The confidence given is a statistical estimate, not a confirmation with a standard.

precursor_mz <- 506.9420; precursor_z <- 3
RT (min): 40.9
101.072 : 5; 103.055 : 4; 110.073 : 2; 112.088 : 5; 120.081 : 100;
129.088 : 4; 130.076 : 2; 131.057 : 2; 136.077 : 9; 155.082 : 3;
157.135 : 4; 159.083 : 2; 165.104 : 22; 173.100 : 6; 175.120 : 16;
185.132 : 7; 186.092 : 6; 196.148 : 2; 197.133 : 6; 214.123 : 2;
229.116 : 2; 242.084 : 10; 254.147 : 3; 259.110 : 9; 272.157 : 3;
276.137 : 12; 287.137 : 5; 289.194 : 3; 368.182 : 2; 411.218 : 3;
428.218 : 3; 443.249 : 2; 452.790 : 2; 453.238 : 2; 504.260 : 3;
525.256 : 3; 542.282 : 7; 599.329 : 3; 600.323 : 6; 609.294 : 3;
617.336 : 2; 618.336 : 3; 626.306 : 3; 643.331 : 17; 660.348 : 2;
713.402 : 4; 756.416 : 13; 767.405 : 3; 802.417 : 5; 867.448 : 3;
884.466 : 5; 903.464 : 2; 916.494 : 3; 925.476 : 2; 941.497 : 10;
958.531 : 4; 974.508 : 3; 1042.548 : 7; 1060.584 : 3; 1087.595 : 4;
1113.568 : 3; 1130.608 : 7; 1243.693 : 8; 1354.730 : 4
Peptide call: FQLATGQLTNNRR
Certainty: 0.99
PTMs: none
Error: -1.4 ppm
Matched intensity: 60%
Protein's organism: Corynebacterium glutamicum
Neutral mass: 1517.804 Da
Residues the ladder does not order: F1-Q2, A4-T5, Q7-L8, T9-R12
Marked peaks: imm F = 120.081, y5-NH3 = 643.331, y1 = 175.120, y6-NH3 = 756.416, b2 = 276.137, y8-NH3 = 941.497, b2-NH3 = 259.110, y11 = 1243.693, y4-NH3 = 542.282, y10 = 1130.608, y9-NH3 = 1042.548, b6-H2O = 600.323, imm Q = 101.072, imm R-NH3 = 112.088, int TGQ = 287.137, y7-NH3 = 884.466, y8 = 958.531, y12-NH3 = 1354.730, y10-NH3 = 1113.568, b6 = 618.336, y5 = 660.348

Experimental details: Sample origin: Corynebacterium glutamicum ATCC 13032. Recorded for this sample: strain: ATCC 13032; genotype: wild type; material: cells; medium: glucose minimal medium; time: late exponential phase; treatment: regular iron; dose: 36 µM iron. Protein digestion was performed with trypsin. Analysis was carried out on TripleTOF 6600.